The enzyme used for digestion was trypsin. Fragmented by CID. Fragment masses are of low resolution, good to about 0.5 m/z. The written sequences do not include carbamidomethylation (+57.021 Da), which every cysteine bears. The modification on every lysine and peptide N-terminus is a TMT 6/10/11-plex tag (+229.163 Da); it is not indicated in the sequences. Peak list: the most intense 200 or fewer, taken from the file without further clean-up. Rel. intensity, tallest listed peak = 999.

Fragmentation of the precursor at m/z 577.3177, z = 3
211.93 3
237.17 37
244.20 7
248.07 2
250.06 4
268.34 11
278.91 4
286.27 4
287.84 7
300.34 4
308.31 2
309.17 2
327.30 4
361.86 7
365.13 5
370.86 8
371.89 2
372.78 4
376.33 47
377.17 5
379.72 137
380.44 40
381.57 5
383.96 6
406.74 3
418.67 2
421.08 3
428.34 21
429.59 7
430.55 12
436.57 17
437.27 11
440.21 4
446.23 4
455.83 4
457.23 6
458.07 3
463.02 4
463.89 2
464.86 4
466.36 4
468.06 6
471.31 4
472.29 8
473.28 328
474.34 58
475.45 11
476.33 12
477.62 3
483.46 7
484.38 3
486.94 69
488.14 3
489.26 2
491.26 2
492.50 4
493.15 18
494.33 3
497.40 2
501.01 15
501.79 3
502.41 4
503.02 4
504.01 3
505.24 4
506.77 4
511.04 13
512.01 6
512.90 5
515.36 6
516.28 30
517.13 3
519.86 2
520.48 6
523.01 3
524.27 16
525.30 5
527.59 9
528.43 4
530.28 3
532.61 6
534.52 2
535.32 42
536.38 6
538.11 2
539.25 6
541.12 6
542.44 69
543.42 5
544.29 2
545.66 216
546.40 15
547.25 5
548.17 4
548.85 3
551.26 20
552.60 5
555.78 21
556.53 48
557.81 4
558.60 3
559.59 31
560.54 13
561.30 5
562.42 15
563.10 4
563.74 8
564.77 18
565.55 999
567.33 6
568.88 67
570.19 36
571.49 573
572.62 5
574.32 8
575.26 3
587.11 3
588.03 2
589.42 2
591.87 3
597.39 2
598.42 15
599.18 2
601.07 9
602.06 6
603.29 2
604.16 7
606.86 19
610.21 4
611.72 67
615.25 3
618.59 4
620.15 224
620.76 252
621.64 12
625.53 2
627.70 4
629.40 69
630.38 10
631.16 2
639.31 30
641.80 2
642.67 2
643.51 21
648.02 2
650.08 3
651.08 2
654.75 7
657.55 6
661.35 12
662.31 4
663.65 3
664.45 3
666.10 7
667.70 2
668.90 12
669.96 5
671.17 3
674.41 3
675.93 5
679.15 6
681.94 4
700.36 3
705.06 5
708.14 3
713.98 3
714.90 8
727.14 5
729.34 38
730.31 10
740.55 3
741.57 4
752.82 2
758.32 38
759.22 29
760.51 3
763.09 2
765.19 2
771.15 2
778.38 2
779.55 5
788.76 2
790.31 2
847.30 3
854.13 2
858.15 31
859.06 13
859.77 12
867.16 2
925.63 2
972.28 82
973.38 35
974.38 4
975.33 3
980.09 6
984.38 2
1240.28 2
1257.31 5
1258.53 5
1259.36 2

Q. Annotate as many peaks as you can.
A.
mz,ion
237.17,y2++
376.33,y1+
377.17,y1+ isotope
379.72,y5++
473.28,y2+
474.34,y2+ isotope
486.94,b6++
535.32,b7++
565.55,y8++
571.49,p-H2O+++
620.15,b9-H2O++
629.40,b9++
729.34,b4+
730.31,b4+ isotope
758.32,y5+
972.28,b6+
973.38,b6+ isotope

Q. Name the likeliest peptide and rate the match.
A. EELQENPSTPK
Certainty: high, 99%

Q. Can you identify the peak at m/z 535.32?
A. m/z 535.32 corresponds to b7++, i.e. the first 7 residues (EELQENP), charge 2+.

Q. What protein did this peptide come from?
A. Serine/threonine-protein kinase TAO2 (Taok2, Q6ZQ29), residues 603 to 613.

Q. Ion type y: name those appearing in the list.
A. y1, y2, y5 and y8.